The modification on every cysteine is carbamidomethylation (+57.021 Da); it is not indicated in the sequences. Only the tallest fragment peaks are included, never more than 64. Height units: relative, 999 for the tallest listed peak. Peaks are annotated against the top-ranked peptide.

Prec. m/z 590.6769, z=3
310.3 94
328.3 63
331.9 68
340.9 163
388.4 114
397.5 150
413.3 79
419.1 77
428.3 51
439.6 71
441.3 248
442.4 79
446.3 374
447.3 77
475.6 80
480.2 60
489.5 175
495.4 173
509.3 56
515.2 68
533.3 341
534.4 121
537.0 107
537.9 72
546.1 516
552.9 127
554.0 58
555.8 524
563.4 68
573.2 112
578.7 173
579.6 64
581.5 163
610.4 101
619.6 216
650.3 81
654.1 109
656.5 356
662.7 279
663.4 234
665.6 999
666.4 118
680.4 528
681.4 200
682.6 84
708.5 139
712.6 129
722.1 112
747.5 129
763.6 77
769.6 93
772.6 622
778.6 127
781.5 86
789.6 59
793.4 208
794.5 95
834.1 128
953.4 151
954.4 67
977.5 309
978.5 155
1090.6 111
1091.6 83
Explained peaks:
y4 446.3
y5 533.3
y6 680.4
y7 793.4
y7++ 397.5
y9++ 495.4
y10++ 552.9
y12++ 665.6
y13++ 722.1
y14++ 778.6
b3 328.3
b4 441.3
b7 781.5
b9 977.5
b9++ 489.5
b10 1090.6
b10++ 546.1
b11++ 619.6
y4-H2O 428.3
y5-H2O 515.2
y12-H2O++ 656.5
y14-H2O++ 769.6
b3-H2O 310.3
b7-H2O 763.6
b10-H2O++ 537.0
b11-H2O++ 610.4
b12-H2O++ 654.1
b15-H2O++ 789.6
a4 413.3
b4 iso1 442.4
y4 iso1 447.3
y5 iso1 534.4
y6 iso1 681.4
y7 iso1 794.5
b9 iso1 978.5
b10 iso1 1091.6
Suggested sequence: LTILPQDPVLFSGTLR
Reliability: good, 90%
Other possibilities: LTIIPQDPVLFSGTLR - speculative, 5%
Leucine and isoleucine cannot be told apart here.
Molecular formula: C82H136N20O23
Monoisotopic mass: 1769.0087 Da
Precursor mass error: +0.1 ppm
Intensity explained: 63%
Stretches of unproven order: L1-T2, P5-Q6, P8-V9, G13-R16

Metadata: The origin of the sample is Magallana gigas. Sample conditions: material: gill mitochondria; extract: phosphoprotein-enriched mitochondrial proteins. The digesting enzyme was trypsin. Fragments were measured at unit resolution, so match them within 0.5 m/z.